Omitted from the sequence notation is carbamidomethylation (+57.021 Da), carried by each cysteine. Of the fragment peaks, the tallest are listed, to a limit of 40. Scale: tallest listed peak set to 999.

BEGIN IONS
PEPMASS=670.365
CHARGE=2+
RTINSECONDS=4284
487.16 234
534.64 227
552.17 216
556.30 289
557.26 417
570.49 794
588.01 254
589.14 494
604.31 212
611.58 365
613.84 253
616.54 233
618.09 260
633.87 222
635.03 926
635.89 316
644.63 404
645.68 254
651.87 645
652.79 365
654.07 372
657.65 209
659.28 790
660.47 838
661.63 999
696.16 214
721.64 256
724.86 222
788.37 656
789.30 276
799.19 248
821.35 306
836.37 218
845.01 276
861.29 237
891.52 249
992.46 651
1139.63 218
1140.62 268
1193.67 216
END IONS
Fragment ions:
- 487.16: y4
- 552.17: b5
- 570.49: y10^2
- 613.84: y11^2
- 659.28: y6
- 661.63: p-18^2
- 788.37: y7
- 789.30: y7 M+1
- 992.46: y9
- 1139.63: y10
- 1193.67: b11
Peptide: ISFGFEATNLLK
Conf.: 99%
Competing matches: none found
Intensity explained: 35%
Stretches of unproven order: G4-F5, A7-T8, N9-L11

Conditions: The digesting enzyme was trypsin. Ion dissociation was performed by CID. Low-resolution MS/MS; allow 0.5 m/z on fragment masses.